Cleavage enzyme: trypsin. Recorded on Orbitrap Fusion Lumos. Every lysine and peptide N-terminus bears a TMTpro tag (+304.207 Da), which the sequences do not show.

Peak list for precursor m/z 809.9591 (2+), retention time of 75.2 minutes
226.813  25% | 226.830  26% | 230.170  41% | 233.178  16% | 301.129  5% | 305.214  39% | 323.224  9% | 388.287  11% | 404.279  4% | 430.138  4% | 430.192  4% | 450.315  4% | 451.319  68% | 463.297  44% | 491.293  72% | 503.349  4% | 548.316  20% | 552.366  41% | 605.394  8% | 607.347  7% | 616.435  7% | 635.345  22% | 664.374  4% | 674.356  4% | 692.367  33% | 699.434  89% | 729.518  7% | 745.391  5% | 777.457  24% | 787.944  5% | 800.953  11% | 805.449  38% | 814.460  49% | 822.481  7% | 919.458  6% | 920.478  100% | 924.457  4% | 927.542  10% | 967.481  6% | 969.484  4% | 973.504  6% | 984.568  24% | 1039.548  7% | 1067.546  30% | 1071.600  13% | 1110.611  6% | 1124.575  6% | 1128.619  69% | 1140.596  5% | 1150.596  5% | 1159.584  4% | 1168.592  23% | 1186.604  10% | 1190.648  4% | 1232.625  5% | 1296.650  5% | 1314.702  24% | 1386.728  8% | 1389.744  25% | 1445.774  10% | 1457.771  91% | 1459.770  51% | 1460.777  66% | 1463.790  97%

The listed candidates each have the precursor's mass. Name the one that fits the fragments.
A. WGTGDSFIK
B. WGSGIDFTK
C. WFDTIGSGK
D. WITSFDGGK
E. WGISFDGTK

Final answer: B, WGSGIDFTK.

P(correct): 0.99
Annotation:
y1 451.32
y2 552.37
y3 699.43
y4 814.46
y5 927.54
y6 984.57
y7 1071.60
y8 1128.62
b1 491.29
b2 548.32
b3 635.35
b4 692.37
b5 805.45
b6 920.48
b7 1067.55
b8 1168.59
y8-18 1110.61
b4-18 674.36
a1 463.30
a3 607.35
a4 664.37
a5 777.46
a7 1039.55
a8 1140.60
precursor-18(2+) 800.95
whole tag 305.21